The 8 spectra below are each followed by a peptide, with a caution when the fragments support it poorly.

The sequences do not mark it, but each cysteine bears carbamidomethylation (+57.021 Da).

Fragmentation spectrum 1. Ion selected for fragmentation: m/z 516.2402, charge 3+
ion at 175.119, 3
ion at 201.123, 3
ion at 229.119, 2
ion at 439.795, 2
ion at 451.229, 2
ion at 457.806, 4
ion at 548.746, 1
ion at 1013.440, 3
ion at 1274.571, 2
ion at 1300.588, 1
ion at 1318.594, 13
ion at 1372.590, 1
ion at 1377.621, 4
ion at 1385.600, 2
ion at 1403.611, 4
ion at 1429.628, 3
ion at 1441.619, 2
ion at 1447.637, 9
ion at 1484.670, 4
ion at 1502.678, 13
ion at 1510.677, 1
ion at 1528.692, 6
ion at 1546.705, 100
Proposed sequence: VELQALTTSDFER and a calcium ion in place of two protons (+37.947 Da), position not fixed by the fragments
Confidence: 40%
Annotation:
precursor+ 1546.705
y(11)+ 1318.594
y(12)+ 1447.637
y(1)+ 175.119
y(12)-H2O+ 1429.628
a(2)+ 201.123
b(2)+ 229.119
y(3)+ 451.229
y(11)-H2O+ 1300.588
b(12)+ 1372.590

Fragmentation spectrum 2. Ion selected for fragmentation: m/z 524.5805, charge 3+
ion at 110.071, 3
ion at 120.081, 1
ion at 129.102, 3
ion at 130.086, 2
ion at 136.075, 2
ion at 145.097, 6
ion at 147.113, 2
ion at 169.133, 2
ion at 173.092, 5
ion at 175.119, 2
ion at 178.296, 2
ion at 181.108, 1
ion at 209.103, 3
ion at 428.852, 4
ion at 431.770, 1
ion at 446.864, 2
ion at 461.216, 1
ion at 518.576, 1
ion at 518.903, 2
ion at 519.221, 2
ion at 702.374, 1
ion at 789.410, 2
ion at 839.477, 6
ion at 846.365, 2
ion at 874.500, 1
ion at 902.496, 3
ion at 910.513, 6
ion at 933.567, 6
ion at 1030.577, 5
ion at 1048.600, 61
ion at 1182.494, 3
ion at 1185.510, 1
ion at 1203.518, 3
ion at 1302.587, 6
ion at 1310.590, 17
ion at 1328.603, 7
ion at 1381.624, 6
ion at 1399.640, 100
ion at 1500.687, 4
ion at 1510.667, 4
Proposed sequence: ATPVELDFSQVEKA plus a calcium ion in place of two protons (+37.947 Da), site not determined
Confidence: 40%
Annotation:
y(12)+ 1399.640
a(2)+ 145.097
y(11)+ 1302.587
y(12)-H2O+ 1381.624
b(2)+ 173.092
y(13)+ 1500.687
y(10)+ 1203.518
precursor-NH3+++ 518.903
y(7)+ 846.365
immonium F 120.081
y(10)-H2O+ 1185.510
precursor-H2O+++ 518.576

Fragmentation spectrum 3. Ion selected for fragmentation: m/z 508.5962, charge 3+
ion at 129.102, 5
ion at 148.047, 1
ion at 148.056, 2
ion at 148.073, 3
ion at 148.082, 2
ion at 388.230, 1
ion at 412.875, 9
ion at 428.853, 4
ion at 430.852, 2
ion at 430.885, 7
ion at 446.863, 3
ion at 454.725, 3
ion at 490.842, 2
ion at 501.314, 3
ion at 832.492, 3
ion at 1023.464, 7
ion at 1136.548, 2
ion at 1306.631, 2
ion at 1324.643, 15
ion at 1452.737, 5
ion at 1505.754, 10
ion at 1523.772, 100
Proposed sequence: AKLESLVEDLVNR and a calcium ion in place of two protons (+37.947 Da), position not fixed by the fragments
Confidence: 40%
Annotation:
precursor+ 1523.772
y(11)+ 1324.643
b(9)+ 1023.464
y(12)+ 1452.737
b(8)++ 454.725
y(4)+ 501.314
b(10)+ 1136.548
y(11)-H2O+ 1306.631
y(3)+ 388.230

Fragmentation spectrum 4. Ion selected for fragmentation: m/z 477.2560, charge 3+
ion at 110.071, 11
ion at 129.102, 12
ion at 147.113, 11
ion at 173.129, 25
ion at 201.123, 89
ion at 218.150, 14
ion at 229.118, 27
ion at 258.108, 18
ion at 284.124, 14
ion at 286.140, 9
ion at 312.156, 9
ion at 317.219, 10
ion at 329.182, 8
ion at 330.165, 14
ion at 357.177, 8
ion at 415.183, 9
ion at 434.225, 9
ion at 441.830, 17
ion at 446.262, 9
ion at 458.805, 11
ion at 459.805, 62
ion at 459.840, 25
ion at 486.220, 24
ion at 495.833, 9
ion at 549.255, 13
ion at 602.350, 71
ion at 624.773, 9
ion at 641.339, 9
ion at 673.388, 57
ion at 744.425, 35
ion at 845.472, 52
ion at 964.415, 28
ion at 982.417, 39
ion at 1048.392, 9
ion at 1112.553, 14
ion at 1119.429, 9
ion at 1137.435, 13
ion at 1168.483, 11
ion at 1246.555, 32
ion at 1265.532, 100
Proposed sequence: not identified

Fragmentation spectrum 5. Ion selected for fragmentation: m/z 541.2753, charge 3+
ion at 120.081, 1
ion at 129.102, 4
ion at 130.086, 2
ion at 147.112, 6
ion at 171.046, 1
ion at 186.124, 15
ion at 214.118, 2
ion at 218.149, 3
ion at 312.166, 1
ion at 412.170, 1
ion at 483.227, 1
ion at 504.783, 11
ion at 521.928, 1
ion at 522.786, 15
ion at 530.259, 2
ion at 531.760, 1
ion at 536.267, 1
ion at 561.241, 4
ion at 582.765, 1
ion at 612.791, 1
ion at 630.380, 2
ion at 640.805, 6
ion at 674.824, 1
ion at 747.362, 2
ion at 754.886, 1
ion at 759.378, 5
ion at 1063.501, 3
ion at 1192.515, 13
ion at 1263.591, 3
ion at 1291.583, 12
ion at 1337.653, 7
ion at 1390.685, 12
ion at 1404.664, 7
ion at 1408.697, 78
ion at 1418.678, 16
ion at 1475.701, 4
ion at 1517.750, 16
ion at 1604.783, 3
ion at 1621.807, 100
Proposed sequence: NVALEEQAVEAVLAK with a calcium ion in place of two protons (+37.947 Da); the site is not settled
Confidence: 90%
Annotation:
precursor+ 1621.807
y(13)+ 1408.697
a(2)+ 186.124
b(11)+ 1192.515
y(13)-H2O+ 1390.685
b(12)+ 1291.583
b(13)+ 1404.664
y(12)+ 1337.653
y(1)+ 147.112
y(1)-H2O+ 129.102
b(14)+ 1475.701
y(2)+ 218.149
a(12)+ 1263.591
y(6)+ 630.380
y(1)-NH3+ 130.086
b(2)+ 214.118
y(11)++ 612.791

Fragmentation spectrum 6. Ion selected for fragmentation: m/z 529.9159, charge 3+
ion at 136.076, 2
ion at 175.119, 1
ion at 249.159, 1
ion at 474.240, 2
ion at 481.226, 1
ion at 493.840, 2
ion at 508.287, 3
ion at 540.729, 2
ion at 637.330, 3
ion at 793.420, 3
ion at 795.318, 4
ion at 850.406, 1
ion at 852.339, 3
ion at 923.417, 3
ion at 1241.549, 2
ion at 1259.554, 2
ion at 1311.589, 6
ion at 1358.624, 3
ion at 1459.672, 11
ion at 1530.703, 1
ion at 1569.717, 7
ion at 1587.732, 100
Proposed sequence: GATVELADGVEGYLR and a calcium ion in place of two protons (+37.947 Da), position not fixed by the fragments
Confidence: 90%
Annotation:
precursor+ 1587.732
y(13)+ 1459.672
b(8)+ 795.318
y(4)+ 508.287
y(7)+ 793.420
b(9)+ 852.339
y(5)+ 637.330
y(12)+ 1358.624
immonium Y 136.076
y(11)+ 1259.554
y(11)-H2O+ 1241.549
y(14)+ 1530.703
y(1)+ 175.119

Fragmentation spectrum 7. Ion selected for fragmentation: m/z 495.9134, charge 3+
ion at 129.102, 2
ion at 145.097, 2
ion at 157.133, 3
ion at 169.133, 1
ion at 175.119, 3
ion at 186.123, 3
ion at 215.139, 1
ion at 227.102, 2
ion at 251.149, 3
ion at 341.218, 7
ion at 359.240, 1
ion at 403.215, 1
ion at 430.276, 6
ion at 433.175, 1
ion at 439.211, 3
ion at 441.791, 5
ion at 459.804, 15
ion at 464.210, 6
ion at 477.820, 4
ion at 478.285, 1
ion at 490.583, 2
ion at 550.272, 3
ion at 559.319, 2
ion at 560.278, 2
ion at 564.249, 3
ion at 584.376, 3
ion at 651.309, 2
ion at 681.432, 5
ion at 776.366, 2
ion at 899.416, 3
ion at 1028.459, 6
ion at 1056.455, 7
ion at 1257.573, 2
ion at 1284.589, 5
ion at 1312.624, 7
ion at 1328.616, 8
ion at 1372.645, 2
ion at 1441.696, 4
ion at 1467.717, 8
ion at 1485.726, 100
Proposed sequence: LATLPTYEEAIAR with a calcium ion in place of two protons (+37.947 Da) (unlocalised)
Confidence: 40%
Annotation:
precursor+ 1485.726
b(9)+ 1056.455
y(4)+ 430.276
a(9)+ 1028.459
y(11)-NH3+ 1284.589
y(1)+ 175.119
a(2)+ 157.133
y(12)+ 1372.645
y(5)+ 559.319
y(11)++ 651.309
y(3)+ 359.240

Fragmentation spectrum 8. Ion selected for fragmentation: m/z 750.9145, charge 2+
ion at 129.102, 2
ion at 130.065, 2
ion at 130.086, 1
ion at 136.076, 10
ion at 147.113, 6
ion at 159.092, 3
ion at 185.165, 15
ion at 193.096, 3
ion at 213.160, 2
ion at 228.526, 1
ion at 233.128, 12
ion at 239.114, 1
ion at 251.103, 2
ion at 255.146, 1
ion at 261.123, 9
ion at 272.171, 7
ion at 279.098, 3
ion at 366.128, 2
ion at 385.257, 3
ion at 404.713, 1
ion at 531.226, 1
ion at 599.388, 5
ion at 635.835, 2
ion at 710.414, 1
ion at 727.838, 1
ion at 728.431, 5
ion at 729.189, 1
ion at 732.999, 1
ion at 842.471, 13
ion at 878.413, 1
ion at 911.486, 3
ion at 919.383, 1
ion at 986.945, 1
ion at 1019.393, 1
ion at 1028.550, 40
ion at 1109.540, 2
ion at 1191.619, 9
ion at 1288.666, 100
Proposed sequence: no confident match

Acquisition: Proteins were digested with trypsin. The spectra were recorded on Orbitrap Fusion Lumos. Fragments with a clear isotope pattern were recalculated as singly charged ions.